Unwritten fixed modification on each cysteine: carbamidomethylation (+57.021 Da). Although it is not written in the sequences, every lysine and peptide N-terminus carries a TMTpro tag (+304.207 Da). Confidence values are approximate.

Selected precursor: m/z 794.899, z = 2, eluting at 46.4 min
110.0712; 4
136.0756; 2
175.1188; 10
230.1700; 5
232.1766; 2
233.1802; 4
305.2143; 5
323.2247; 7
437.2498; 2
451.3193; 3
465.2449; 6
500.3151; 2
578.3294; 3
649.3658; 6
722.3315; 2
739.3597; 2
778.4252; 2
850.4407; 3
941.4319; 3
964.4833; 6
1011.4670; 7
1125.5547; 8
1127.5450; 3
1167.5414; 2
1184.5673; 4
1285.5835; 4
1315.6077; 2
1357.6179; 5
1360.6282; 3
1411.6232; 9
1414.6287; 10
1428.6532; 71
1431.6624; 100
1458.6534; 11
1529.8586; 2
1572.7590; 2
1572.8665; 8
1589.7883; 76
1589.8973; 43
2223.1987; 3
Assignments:
y1: 175.1188
y6: 739.3597
y9: 1011.4670
b1: 465.2449
b2: 578.3294
b3: 649.3658
b5: 850.4407
b6: 964.4833
b7: 1127.5450
b8: 1184.5673
b9: 1315.6077
y6-NH3: 722.3315
b8-NH3: 1167.5414
a1: 437.2498
immonium Y: 136.0756
cleaved tag: 305.2143
Shortlist:
#1 CLASNNYGMVR - strong
Mods: only the fixed ones
Share of listed intensity explained: 14%
Backbone bonds with an ion: 9 of 10
Protein: Contactin-1 (Cntn1, Q63198)
Position in protein: 114-124
Precursor neutral mass: 1587.783 Da
Specificity: one end was not made by the enzyme

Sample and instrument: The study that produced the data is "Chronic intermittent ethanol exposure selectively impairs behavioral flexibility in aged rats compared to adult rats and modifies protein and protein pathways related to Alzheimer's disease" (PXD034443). The biological material was derived from Rattus norvegicus. Recorded for this sample: material: hippocampus; time: aged (70 weeks old at start); tmt mix: ethanol gavage and water gavage rats; fraction: 17. Protein digestion was performed with trypsin. Measured on Q Exactive HF.